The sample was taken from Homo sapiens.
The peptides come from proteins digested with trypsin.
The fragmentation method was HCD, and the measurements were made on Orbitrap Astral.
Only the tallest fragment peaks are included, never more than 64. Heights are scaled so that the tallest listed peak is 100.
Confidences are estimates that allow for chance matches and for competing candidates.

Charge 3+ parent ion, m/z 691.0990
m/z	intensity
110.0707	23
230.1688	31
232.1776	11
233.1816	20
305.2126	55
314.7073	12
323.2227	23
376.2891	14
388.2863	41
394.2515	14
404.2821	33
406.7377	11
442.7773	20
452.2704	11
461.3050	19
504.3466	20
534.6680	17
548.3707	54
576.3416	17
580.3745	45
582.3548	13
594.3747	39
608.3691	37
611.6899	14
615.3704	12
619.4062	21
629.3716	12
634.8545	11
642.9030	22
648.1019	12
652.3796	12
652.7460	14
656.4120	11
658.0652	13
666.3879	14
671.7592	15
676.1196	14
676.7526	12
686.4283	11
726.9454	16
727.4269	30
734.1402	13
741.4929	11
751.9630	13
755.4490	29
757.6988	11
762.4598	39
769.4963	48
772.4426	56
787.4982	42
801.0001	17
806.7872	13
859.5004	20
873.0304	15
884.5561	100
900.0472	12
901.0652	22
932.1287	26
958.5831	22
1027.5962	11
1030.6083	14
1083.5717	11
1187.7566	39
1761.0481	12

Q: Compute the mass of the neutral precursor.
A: 2070.275 Da; that is (m/z − 1.00728) times 3.

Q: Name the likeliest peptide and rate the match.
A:
#1 (tmtpro)-VGFFK(tmtpro)PPAAK(tmtpro)P - high

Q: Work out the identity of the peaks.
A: 548.3707 -> y2+ | 619.4062 -> y3+ | 787.4982 -> y5+ | 394.2515 -> y5++ | 884.5561 -> y6+ | 442.7773 -> y6++ | 404.2821 -> b1+ | 461.3050 -> b2+ | 608.3691 -> b3+ | 755.4490 -> b4+ | 1187.7566 -> b5+ | 594.3747 -> b5++ | 642.9030 -> b6++ | 726.9454 -> b8++ | 762.4598 -> b9++ | 376.2891 -> a1+ | 580.3745 -> a3+ | 504.3466 -> internal AK(tmtpro) | 305.2126 -> intact tag

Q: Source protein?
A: Protein FAM210B, mitochondrial (FAM210B, Q96KR6), residues 182 to 192.

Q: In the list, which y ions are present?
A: y2, y3, y5 and y6.